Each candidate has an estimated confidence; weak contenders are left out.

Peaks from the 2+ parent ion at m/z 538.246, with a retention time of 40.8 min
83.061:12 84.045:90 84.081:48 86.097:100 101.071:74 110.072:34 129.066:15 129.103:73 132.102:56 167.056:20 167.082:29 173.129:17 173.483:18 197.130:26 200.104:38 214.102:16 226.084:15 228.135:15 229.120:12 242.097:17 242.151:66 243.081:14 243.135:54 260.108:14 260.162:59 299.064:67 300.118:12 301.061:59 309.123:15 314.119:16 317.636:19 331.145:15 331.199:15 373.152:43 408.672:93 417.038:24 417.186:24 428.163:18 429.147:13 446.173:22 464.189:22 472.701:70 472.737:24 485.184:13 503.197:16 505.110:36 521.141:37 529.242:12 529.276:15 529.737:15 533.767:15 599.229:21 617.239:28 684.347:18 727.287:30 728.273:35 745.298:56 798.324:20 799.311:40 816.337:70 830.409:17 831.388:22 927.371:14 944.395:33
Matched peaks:
132.10 y1 +L
260.16 y2 +Q
331.20 y3 +A
260.11 b2 +QM
331.15 b3 +A
446.17 b4 +D
503.20 b5 +G
617.24 b6 +N
745.30 b7 +Q
816.34 b8 +A
944.40 b9 +Q
242.15 y2-H2O
243.14 y2-NH3
242.10 b2-H2O
243.08 b2-NH3
314.12 b3-NH3
428.16 b4-H2O
429.15 b4-NH3
485.18 b5-H2O
599.23 b6-H2O
727.29 b7-H2O
728.27 b7-NH3
798.32 b8-H2O
799.31 b8-NH3
927.37 b9-NH3
101.07 a1
529.24 precursor-H2O++
529.74 precursor-NH3++
200.10 int QA
84.05 Q-NH3 immonium
86.10 L/I immonium
Proposed sequence: QMADGNQAQL (prob. 99%)
PTMs: none | Formula: C42H70N14O17S | Calculated monoisotopic mass: 1074.4764 Da | Bond coverage: 8 of 9 | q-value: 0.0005 | Source protein: Polypyrimidine tract-binding protein 1 (PTBP1, P26599) | Species: Homo sapiens | Neutral mass: 1074.477 Da | Order taken from the database: Q1-M2

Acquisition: Organism(s): Homo sapiens. Recorded for this sample: run type: fraction series; strain: SK-N-MC expressing HLA-A*02:01; material: cells; health: Ewing sarcoma; treatment: interferon gamma; dose: 100 IU/mL; time: 24 h; extract: HLA class I peptides (bb7.2 immunoprecipitation); fraction: 10. No protease digestion was performed before the peptides were measured. How were the spectra acquired? On Orbitrap Fusion, using HCD.